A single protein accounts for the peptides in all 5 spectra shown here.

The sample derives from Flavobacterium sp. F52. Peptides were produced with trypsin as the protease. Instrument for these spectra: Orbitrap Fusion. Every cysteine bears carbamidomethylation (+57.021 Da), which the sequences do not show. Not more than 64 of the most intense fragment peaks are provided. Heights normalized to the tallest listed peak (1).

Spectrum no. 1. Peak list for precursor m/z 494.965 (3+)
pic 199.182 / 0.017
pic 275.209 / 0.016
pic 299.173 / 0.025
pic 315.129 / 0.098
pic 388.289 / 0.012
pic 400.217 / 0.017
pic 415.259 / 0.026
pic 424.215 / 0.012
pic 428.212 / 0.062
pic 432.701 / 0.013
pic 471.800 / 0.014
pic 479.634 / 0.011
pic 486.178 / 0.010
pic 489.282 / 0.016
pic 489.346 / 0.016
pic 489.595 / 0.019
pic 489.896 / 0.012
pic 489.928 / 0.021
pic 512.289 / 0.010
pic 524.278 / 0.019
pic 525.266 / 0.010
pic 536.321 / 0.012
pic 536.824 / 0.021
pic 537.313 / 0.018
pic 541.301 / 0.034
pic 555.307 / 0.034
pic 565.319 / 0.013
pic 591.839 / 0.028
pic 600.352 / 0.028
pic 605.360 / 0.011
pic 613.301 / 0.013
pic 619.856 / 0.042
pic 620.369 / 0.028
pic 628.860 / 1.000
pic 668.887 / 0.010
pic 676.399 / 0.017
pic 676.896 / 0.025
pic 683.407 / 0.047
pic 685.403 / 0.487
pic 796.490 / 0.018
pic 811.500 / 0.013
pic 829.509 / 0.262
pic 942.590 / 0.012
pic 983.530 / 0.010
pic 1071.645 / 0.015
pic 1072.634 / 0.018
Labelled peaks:
* 275.209 = y2
* 388.289 = y3
* 489.346 = y4
* 829.509 = y7
* 415.259 = y7^2
* 942.590 = y8
* 471.800 = y8^2
* 1071.645 = y9
* 536.321 = y9^2
* 600.352 = y10^2
* 628.860 = y11^2
* 685.403 = y12^2
* 541.301 = b5
* 668.887 = b12^2
* 811.500 = y7-18
* 591.839 = y10-17^2
* 619.856 = y11-18^2
* 676.399 = y12-18^2
* 676.896 = y12-17^2
* 524.278 = b5-17
* 199.182 = a2
* 489.282 = prec-17^3
* 299.173 = int(IGQ)
* 315.129 = int(GQE)
* 428.212 = int(IGQE)
* 555.307 = int(PKDTI)
* 683.407 = int(PKDTIK)
Candidate peptides:
- IIGQEIPKDTIKK	99%

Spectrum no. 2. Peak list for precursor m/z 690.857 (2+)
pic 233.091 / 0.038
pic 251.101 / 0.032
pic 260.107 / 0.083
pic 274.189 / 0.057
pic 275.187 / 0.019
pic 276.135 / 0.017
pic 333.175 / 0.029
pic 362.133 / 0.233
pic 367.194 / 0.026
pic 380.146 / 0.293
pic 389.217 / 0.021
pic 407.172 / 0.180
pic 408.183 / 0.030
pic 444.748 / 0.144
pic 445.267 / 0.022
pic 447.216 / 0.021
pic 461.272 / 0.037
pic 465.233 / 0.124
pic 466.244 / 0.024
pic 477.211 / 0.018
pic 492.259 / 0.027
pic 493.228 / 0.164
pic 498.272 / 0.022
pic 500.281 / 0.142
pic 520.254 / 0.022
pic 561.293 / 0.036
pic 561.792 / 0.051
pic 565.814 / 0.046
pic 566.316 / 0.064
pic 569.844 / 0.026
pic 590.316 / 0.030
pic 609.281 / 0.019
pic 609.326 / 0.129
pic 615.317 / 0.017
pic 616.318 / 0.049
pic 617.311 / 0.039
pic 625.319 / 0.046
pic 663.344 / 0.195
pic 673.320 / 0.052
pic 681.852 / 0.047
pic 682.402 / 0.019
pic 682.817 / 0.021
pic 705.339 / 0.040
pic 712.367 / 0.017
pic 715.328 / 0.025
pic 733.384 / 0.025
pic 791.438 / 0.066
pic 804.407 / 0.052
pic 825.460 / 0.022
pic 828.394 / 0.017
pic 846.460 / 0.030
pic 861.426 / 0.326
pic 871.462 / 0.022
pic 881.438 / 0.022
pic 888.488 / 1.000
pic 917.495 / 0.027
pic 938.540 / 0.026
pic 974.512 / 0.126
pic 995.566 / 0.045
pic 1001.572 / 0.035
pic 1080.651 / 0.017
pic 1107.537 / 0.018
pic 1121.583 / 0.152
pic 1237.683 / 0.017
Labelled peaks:
* 274.189 = y2
* 500.281 = y4
* 663.344 = y5
* 791.438 = y6
* 888.488 = y7
* 444.748 = y7^2
* 1001.572 = y8
* 565.814 = y9^2
* 609.326 = y10^2
* 251.101 = b2
* 380.146 = b3
* 493.228 = b4
* 881.438 = b7
* 1107.537 = b9
* 871.462 = y7-17
* 233.091 = b2-18
* 362.133 = b3-18
* 465.233 = a4
* 681.852 = prec-18^2
* 389.217 = int(PKY)
* 566.316 = y9^2+i
Candidate peptides:
- YSEIPKYPEVR	99%

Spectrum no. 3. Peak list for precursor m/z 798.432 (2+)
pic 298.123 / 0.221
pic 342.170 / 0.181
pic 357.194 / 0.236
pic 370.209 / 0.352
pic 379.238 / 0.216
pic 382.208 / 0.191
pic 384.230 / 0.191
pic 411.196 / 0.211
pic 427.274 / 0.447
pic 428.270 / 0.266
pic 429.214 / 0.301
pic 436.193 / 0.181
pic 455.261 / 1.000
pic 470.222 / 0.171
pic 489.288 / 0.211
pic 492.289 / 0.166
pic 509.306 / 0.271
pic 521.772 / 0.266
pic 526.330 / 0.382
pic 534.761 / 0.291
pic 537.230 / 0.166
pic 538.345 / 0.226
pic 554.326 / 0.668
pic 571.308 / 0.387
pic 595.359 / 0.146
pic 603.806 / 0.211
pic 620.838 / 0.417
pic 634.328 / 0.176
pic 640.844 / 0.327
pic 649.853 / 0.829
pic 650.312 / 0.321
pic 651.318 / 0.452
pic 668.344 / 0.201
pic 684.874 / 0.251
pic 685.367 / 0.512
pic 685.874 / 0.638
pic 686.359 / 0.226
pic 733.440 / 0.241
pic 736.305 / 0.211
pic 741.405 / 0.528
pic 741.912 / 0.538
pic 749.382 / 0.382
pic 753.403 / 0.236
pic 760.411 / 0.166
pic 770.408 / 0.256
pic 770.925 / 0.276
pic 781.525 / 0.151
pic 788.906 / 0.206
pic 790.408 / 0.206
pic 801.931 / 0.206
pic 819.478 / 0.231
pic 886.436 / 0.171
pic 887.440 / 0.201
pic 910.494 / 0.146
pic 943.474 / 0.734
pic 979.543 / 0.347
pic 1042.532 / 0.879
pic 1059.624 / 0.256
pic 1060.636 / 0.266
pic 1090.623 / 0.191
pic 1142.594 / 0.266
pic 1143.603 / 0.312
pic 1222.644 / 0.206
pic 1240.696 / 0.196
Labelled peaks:
* 436.193 = y3
* 537.230 = y4
* 650.312 = y5
* 749.382 = y6
* 886.436 = y7
* 943.474 = y8
* 1042.532 = y9
* 521.772 = y9^2
* 571.308 = y10^2
* 1240.696 = y11
* 620.838 = y11^2
* 684.874 = y13^2
* 741.405 = y14^2
* 455.261 = b6
* 554.326 = b7
* 1059.624 = b12
* 1222.644 = y11-18
* 640.844 = y12-17^2
* 526.330 = a7
* 741.912 = y14^2+i
* 1060.636 = b12+i
Candidate peptides:
- GGLAGVVVGHVLTCEK	99%

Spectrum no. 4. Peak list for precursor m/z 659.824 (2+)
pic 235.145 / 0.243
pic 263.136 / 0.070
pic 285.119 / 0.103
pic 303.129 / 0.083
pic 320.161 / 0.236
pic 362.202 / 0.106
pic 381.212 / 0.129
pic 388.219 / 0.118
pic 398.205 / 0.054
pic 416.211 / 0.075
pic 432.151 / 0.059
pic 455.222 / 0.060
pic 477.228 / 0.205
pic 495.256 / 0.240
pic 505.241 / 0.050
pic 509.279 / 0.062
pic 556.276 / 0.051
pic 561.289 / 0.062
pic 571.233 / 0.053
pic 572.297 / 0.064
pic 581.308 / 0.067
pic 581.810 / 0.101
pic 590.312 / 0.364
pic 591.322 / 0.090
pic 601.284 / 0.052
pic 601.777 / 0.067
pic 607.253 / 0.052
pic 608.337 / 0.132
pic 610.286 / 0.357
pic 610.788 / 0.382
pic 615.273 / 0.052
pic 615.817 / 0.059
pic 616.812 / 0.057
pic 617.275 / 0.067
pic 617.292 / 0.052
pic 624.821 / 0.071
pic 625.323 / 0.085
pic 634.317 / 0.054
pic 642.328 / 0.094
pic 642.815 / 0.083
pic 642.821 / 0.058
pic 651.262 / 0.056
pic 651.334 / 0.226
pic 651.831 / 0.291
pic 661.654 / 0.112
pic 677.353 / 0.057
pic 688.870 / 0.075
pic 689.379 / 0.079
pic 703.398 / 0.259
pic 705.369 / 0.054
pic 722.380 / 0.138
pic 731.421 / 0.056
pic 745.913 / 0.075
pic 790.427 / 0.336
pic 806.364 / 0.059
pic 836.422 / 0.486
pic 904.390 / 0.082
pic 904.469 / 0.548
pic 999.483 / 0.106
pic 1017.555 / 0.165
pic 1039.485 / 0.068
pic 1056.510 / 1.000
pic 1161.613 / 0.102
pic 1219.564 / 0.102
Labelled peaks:
* 381.212 = y3
* 495.256 = y4
* 608.337 = y5
* 722.380 = y6
* 836.422 = y7
* 999.483 = y8
* 1056.510 = y9
* 1219.564 = y10
* 610.286 = y10^2
* 263.136 = b2
* 320.161 = b3
* 1039.485 = y9-17
* 601.284 = y10-18^2
* 601.777 = y10-17^2
* 235.145 = a2
* 505.241 = int(YNNI)
* 610.788 = y10^2+i
Candidate peptides:
- VYGYNNINFSK	99%

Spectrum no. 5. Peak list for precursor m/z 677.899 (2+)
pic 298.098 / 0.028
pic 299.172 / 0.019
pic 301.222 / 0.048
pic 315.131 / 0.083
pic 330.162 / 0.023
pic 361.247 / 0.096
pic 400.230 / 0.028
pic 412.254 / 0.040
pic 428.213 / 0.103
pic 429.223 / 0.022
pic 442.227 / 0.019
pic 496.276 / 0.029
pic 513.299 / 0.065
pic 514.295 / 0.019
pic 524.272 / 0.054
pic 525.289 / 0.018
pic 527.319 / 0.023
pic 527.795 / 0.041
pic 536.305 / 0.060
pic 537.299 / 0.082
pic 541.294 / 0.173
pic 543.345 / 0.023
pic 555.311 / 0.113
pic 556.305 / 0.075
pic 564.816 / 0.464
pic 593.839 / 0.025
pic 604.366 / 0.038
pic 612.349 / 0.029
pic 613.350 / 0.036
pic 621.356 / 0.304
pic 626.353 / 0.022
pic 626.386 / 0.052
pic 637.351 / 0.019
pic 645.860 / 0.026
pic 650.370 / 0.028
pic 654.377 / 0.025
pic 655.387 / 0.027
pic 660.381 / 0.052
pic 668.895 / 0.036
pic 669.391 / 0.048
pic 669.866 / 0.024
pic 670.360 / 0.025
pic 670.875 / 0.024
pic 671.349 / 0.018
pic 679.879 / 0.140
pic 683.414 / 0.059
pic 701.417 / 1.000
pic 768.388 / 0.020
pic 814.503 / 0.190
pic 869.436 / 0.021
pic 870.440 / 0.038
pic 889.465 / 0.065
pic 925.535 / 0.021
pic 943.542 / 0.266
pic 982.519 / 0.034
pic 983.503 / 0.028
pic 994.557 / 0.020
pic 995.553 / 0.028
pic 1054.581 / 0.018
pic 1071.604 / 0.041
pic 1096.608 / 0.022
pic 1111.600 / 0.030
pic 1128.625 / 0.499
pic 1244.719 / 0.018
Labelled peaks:
* 361.247 = y3
* 604.366 = y5
* 701.417 = y6
* 814.503 = y7
* 943.542 = y8
* 1071.604 = y9
* 536.305 = y9^2
* 1128.625 = y10
* 564.816 = y10^2
* 621.356 = y11^2
* 412.254 = b4
* 541.294 = b5
* 654.377 = b6
* 994.557 = b9
* 683.414 = y6-18
* 925.535 = y8-18
* 1054.581 = y9-17
* 527.795 = y9-17^2
* 1111.600 = y10-17
* 556.305 = y10-17^2
* 612.349 = y11-18^2
* 524.272 = b5-17
* 637.351 = b6-17
* 513.299 = a5
* 626.386 = a6
* 668.895 = prec-18^2
* 669.391 = prec-17^2
* 299.172 = int(IGQ)
* 315.131 = int(GQE)
* 428.213 = int(IGQE)
* 442.227 = int(PKDT)
* 555.311 = int(PKDTI)
Candidate peptides:
- IIGQEIPKDTIK	99%

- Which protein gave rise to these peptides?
  Phenylalanine--tRNA ligase beta subunit (pheT, A0AAC9D3I0, Flavobacterium anhuiense).

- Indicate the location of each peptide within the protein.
  GGLAGVVVGHVLTCEK (43-58), IIGQEIPKDTIK (428-439), IIGQEIPKDTIKK (428-440), VYGYNNINFSK (481-491), YSEIPKYPEVR (709-719).

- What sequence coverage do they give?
  51 of 806 residues; coverage 6%.